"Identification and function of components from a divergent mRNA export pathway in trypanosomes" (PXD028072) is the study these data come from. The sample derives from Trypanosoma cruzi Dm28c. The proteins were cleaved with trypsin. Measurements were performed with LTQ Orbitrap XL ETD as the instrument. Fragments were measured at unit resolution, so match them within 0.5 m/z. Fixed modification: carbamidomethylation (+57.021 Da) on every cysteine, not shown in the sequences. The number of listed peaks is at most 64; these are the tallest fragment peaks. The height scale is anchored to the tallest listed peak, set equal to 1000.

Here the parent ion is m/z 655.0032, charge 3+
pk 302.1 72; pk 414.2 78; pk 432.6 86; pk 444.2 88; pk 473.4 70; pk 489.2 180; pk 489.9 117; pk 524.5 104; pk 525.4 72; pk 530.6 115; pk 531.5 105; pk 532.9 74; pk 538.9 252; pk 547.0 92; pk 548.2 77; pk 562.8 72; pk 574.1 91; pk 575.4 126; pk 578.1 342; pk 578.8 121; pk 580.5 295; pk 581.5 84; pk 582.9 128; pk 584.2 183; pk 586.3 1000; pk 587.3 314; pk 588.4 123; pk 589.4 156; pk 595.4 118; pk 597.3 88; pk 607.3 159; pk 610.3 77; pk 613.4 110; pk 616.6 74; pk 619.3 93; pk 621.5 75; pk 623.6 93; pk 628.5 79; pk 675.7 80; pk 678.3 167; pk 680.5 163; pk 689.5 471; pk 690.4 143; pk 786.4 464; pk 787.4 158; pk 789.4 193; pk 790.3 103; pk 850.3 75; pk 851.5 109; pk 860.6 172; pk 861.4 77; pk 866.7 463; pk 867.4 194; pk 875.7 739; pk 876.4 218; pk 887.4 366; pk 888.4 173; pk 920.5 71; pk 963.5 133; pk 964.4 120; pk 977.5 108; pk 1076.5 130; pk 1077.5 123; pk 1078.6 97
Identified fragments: 444.2 is y8^2+; 489.2 is y4; 538.9 is b10^2+; 580.5 is b11-18^2+; 586.3 is y5; 587.3 is y5 isotope; 589.4 is b11^2+; 607.3 is y11^2+; 680.5 is b13-18^2+; 689.5 is b13^2+; 786.4 is y7; 787.4 is y7 isotope; 850.3 is b8; 851.5 is b16-18^2+; 860.6 is b16^2+; 875.7 is y16^2+; 887.4 is y8; 888.4 is y8 isotope; 963.5 is b9; 1076.5 is b10
Possible peptides:
1) VNPESHSVLLTEAPMNPK	firm
Modifications: none; Molecular formula: C85H139N23O28S; Calculated mass: 1961.9881 Da; Precursor mass error: -0.1 ppm; Share of listed intensity explained: 51%; Bond coverage: 9 of 17; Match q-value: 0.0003; Observed mass: 1961.988 Da; Order not shown by the fragments: V1-N2, P3-S7, E12-A13, M15-N16, P17-K18